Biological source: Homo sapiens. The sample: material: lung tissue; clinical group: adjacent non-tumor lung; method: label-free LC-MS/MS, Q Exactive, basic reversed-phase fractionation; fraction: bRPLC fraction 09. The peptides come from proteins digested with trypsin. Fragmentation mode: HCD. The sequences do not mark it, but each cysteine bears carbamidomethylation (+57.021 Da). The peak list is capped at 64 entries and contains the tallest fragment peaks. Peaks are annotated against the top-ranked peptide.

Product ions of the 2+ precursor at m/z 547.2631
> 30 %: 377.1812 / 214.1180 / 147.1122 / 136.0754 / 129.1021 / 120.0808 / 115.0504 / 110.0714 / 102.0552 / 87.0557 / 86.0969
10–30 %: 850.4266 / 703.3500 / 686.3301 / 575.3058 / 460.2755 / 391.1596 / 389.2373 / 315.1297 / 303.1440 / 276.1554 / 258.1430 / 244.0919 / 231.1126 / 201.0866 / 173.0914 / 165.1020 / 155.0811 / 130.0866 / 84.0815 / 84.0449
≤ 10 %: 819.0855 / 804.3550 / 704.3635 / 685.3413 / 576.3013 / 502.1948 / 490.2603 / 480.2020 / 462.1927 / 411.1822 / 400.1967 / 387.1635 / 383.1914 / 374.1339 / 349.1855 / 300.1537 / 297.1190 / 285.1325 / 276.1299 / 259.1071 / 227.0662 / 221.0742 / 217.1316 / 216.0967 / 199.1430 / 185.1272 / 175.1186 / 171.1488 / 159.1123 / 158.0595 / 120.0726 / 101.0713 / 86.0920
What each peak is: 84.0449 E-H2O immonium; 84.0815 K-NH3 immonium; 86.0969 L/I immonium; 87.0557 a1; 101.0713 Q immonium; 102.0552 E immonium; 115.0504 b1; 120.0808 F immonium; 129.1021 y1-H2O; 130.0866 y1-NH3; 147.1122 y1; 185.1272 internal AL; 216.0967 a2; 244.0919 b2; 258.1430 y2-H2O; 276.1554 y2; 300.1537 internal DAL; 315.1297 internal QDA; 389.2373 y3; 391.1596 b3; 460.2755 y4; 502.1948 b4-NH3; 575.3058 y5; 685.3413 y6-H2O; 686.3301 y6-NH3; 850.4266 y7
Suggested sequence: [Carbamyl]-AEFQDALEK (0.85); alternatively NEFQGELEK (0.15)
Elemental formula: C47H72N12O18; Backbone bonds with an ion: 8 of 8; Measured neutral mass: 1092.512 Da; Order not shown by the fragments: none